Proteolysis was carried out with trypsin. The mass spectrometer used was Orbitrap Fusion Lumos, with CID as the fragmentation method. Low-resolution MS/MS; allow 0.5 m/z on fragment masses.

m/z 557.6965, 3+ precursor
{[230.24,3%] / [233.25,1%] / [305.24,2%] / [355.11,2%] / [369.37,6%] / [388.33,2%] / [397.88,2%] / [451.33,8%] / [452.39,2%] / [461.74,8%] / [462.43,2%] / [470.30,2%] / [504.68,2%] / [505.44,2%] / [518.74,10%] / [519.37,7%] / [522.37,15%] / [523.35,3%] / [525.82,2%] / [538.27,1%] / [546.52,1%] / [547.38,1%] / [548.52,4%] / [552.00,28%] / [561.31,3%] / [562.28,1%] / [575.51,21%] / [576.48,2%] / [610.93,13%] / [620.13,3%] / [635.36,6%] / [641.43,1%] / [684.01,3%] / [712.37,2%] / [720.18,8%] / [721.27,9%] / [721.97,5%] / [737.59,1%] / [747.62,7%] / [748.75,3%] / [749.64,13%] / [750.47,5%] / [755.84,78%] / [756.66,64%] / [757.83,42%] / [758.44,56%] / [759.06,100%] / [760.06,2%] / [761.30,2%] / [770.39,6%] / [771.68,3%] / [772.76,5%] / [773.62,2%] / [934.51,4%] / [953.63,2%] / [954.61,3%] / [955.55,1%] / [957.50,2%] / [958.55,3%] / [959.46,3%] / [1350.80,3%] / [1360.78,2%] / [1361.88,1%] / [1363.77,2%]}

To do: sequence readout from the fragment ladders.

Precursor: m/z 557.6965; charge: 3+; neutral mass: 1670.068 Da.

For the y series, read from the C-terminus and start from water plus a proton (19.018):
y1 451.33: +432.31 = K(+304.21)
y2 522.37: +71.04 = A
y3 635.36: +112.99 = L/I
y4 749.64: +114.28 = N
y6 934.51: +184.87 = maybe A + N, or G + Q; order not shown
Remainder from the last y ion to MH+: 736.56 = K(+304.21) with the terminal +304.21

Sequence with mass gaps: [+304.2071]-K[+304.2071]<184.87>NLAK[+304.2071]. L stands for leucine or isoleucine, which have the same mass.

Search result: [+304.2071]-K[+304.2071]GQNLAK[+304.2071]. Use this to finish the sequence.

184.87: GQ, 185.080 by calculation
Whole peptide: calculated 1670.066 Da, measured 1670.068.

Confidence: 0.99
Fragment annotation: 552.00: precursor-H2O+++; 575.51: b5++; 522.37: y2+; 749.64: y4+; 610.93: b6++; 518.74: b4++; 461.74: b3++; 451.33: y1+; 369.37: b1++; 635.36: y3+; 750.47: y4+ 13C; 934.51: y6+; 523.35: y2+ 13C; 397.88: b2++; 452.39: y1+ 13C